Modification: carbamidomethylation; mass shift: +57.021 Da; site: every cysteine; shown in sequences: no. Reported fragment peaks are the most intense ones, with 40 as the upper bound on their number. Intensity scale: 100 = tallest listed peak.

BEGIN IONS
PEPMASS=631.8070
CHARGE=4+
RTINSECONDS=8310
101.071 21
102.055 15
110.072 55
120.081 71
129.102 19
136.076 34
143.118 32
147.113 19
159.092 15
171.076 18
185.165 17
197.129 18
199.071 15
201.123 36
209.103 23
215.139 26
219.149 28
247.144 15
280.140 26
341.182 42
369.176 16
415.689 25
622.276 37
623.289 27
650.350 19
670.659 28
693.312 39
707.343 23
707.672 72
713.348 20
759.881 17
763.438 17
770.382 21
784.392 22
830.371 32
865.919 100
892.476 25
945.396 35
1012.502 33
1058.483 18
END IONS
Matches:
1. ESGLQAAHPN(deam)SIFLIDHAWTCR, probability 85%
PTMs: deamidation on N10; Molecular formula: C111H166N32O34S; Calculated monoisotopic mass: 2523.1965 Da; Mass error: +1.0 ppm; Intensity explained: 55%; Protein match: Tubulin--tyrosine ligase-like protein 12 (TTLL12, Q14166); Neutral mass: 2523.199 Da; Residues whose order the peaks leave open: E1-L4, A6-H8, P9-N10, S11-L14, W19-R22
Identified fragments: 865.919 [y14++], 120.081 [imm(F)], 110.072 [imm(H)], 693.312 [y5], 622.276 [y4], 201.123 [internal-SI], 945.396 [y7], 830.371 [y6], 670.659 [y17+++], 280.140 [internal-AAH], 415.689 [y6++], 209.103 [internal-AH], 101.071 [imm(Q)], 713.348 [y18+++], 1058.483 [y8], 759.881 [y12++], 369.176 [b4-H2O], 199.071 [b2-H2O], 159.092 [imm(W)], 102.055 [a1]

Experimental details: The specimen is from Homo sapiens. Sample details: material: prostate tissue, FFPE radical prostatectomy; extract: whole cell protein extract, FASP digest; method: super-SILAC spike-in, SAX fractionation, Q Exactive. The enzyme used for digestion was trypsin. Peptide fragmentation: HCD.